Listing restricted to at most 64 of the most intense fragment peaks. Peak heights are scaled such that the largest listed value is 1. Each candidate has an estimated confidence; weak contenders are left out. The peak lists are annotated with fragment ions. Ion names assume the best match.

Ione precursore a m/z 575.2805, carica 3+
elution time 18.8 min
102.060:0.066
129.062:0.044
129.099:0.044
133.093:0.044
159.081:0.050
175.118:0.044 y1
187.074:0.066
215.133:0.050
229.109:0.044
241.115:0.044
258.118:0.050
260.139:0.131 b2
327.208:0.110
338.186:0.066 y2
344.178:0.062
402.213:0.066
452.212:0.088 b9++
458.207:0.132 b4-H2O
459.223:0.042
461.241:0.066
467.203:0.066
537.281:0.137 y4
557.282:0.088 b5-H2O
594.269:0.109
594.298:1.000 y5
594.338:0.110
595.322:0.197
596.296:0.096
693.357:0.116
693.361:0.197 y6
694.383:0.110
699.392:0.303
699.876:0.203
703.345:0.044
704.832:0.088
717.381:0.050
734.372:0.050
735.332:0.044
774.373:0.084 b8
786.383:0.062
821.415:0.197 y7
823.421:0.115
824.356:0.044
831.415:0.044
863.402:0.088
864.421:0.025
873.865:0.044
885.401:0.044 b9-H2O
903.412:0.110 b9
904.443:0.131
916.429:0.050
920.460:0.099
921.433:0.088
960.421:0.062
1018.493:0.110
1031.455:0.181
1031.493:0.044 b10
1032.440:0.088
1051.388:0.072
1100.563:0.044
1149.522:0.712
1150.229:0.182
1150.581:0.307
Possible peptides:
* MKESVAAGEQVGAQYR | 99%
Calculated monoisotopic mass: 1722.8359 Da
Explained intensity: 32%
Bonds covered: 8 of 15
Observed mass: 1722.820 Da
Residues the ladder does not order: M1-K2, E3-G8, A13-Q14

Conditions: The origin of the sample is Opisthorchis viverrini. Conditions of this sample: material: 120k extracellular vesicles from adult worm excretory/secretory products; medium: RPMI 1640 with 1% glucose; extract: surface peptides (trypsin shaving). The proteins were cleaved with trypsin. The peptides were measured on TripleTOF 6600.